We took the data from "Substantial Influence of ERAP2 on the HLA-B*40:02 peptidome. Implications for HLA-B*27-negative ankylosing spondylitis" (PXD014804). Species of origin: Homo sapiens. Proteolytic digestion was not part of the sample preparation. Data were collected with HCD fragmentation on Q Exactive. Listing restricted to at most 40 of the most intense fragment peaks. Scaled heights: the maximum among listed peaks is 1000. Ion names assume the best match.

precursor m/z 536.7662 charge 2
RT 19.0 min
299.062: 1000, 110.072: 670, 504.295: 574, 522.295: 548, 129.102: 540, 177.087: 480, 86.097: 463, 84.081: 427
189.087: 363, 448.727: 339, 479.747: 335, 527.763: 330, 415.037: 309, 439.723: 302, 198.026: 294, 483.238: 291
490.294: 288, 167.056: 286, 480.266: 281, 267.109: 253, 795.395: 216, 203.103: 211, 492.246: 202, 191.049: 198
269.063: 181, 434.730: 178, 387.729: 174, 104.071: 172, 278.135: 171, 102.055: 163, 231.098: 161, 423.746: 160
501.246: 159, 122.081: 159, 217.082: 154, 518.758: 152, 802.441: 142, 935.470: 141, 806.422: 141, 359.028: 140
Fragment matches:
y(2) +SA 177.087
y(3) +T 278.135
y(8) 806.422
y(9) +E 935.470
b(2) +HE 267.109
b(7) 795.395
b(8)²⁺ +T 448.727
b(9)²⁺ +S 492.246
b(8)-H2O²⁺ 439.723
b(9)-H2O²⁺ 483.238
precursor-H2O²⁺ 527.763
imm(K-NH3) 84.081
imm(L/I) 86.097
imm(E) 102.055
imm(H) 110.072
Peptide matches:
* HEKTLGETSA 98%
Formula: C44H73N13O18
Mass error: -1.7 ppm
Bond coverage: 5 of 9
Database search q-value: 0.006
Protein match: Telomere-associated protein RIF1 (RIF1, Q5UIP0)
Protein positions: 1486-1495
Protein's organism: Homo sapiens
Order taken from the database: K3-E7